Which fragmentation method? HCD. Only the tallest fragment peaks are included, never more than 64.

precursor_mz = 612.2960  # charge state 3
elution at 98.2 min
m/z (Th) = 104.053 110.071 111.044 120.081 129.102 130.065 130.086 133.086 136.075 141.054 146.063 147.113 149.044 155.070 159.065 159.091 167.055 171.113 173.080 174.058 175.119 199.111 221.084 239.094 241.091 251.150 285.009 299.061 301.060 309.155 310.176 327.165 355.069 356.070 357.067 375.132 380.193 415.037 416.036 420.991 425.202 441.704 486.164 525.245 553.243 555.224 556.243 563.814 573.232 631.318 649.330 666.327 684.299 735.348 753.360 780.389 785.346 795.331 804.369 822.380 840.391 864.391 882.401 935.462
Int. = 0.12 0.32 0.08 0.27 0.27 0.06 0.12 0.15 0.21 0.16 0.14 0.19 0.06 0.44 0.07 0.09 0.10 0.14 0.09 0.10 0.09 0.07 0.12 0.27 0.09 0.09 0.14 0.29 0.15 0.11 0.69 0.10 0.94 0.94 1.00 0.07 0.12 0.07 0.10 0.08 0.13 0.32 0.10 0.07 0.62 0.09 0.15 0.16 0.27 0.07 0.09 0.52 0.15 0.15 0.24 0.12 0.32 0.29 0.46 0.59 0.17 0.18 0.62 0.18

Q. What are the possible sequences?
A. (+42.01)-MLEHLSSLPTQMDYK
P(correct): 99%
Could also be: none

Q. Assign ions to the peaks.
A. 104.053 -> imm(M); 110.071 -> imm(H); 129.102 -> y1-H2O; 130.086 -> y1-NH3; 136.075 -> imm(Y); 146.063 -> a1; 147.113 -> y1; 174.058 -> b1; 251.150 -> HL internal; 309.155 -> PTQ-H2O internal; 310.176 -> y2; 327.165 -> PTQ internal; 375.132 -> QMD internal; 380.193 -> LEH internal; 425.202 -> y3; 441.704 -> y7²⁺; 525.245 -> a4; 553.243 -> b4; 556.243 -> y4; 573.232 -> PTQMD internal; 631.318 -> b11-H2O²⁺; 666.327 -> b5; 684.299 -> y5; 735.348 -> b6-H2O; 753.360 -> b6; 785.346 -> y6; 822.380 -> b7-H2O; 840.391 -> b7; 864.391 -> y7-H2O; 882.401 -> y7; 935.462 -> b8-H2O

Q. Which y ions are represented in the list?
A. y1, y2, y3, y4, y5, y6 and y7.

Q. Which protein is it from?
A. Signal peptidase complex subunit 1 (SPCS1, Q9Y6A9), residues 68 to 82.